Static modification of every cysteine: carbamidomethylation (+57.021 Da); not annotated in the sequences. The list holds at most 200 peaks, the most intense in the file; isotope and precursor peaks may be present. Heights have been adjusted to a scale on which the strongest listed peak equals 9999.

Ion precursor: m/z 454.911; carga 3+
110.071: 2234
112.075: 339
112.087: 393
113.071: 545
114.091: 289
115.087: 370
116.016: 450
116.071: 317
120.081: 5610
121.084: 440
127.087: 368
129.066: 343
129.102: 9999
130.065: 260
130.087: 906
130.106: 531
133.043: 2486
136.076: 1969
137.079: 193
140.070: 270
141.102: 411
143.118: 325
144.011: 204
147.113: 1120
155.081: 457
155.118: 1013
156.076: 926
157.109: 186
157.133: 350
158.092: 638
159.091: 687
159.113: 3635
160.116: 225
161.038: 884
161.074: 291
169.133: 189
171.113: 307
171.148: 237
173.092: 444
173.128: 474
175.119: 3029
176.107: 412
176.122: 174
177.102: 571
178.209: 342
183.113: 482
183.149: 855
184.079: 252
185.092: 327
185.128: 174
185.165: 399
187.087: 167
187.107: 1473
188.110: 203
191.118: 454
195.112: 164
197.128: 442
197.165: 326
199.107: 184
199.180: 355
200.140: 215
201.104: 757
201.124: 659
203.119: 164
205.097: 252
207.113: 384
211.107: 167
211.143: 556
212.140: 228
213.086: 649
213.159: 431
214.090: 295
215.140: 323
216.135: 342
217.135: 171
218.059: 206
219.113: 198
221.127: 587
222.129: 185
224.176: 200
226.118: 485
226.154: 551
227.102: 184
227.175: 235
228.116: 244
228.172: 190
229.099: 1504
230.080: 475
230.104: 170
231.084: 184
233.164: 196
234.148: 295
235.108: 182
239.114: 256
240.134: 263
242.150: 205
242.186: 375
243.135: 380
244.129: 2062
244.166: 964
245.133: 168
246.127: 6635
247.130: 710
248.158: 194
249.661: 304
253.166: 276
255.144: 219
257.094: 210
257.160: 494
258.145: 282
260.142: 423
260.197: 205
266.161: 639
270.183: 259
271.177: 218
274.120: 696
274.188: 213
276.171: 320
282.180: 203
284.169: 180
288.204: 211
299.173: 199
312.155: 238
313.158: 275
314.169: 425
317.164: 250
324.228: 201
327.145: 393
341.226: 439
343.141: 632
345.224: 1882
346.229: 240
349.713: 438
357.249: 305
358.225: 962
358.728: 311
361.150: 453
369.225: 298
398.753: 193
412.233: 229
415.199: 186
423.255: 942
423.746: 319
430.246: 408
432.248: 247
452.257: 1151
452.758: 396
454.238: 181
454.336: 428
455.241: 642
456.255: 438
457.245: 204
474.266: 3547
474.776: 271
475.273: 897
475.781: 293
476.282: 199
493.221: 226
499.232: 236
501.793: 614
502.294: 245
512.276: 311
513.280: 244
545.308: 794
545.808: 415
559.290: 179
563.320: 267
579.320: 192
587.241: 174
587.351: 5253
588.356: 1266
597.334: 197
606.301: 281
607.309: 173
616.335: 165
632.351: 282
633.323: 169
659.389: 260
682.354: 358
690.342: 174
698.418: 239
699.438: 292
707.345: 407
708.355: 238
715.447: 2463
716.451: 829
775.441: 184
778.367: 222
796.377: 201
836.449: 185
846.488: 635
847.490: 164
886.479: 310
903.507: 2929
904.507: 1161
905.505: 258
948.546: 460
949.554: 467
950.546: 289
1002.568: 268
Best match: CLSVGMKLEAVR
Confidence in the match: 99%
Modified residues: only the fixed ones | Chemical formula: C57H103N17O17S2 | Explained intensity: 39% | Bond coverage: 10 of 11 | Precursor neutral mass: 1361.711 Da
Annotated peaks: 112.087: imm. R-NH3 | 133.043: a1 | 157.109: y1-H2O | 158.092: y1-NH3 | 175.119: y1 | 176.122: y1 M+1 | 226.118: internal SVG-H2O | 244.129: internal SVG | 245.133: internal SVG M+1 | 246.127: a2 | 247.130: a2 M+1 | 257.160: y2-NH3 | 274.120: b2 | 274.188: y2 | 314.169: internal LEA | 317.164: internal GMK | 343.141: b3-H2O | 345.224: y3 | 346.229: y3 M+1 | 349.713: y6-NH3(2+) | 358.225: y6(2+) | 358.728: y6(2+) M+1 | 361.150: b3 | 423.746: y7(2+) | 430.246: internal GMKL | 452.257: y8(2+) | 452.758: y8(2+) M+1 | 456.255: y4-H2O | 457.245: y4-NH3 | 474.266: y4 | 475.273: y4 M+1 | 499.232: b5-H2O | 501.793: y9(2+) | 502.294: y9(2+) M+1 | 545.308: y10(2+) | 545.808: y10(2+) M+1 | 587.351: y5 | 588.356: y5 M+1 | 698.418: y6-NH3 | 715.447: y6 | 716.451: y6 M+1 | 846.488: y7 | 847.490: y7 M+1 | 886.479: y8-NH3 | 903.507: y8 | 904.507: y8 M+1 | 905.505: y8 M+2 | 1002.568: y9

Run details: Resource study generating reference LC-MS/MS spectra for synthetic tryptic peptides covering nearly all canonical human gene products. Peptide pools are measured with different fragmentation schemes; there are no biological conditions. The sample: run type: standard. Note that fragmentation was by HCD. The sample consists of synthetic peptides.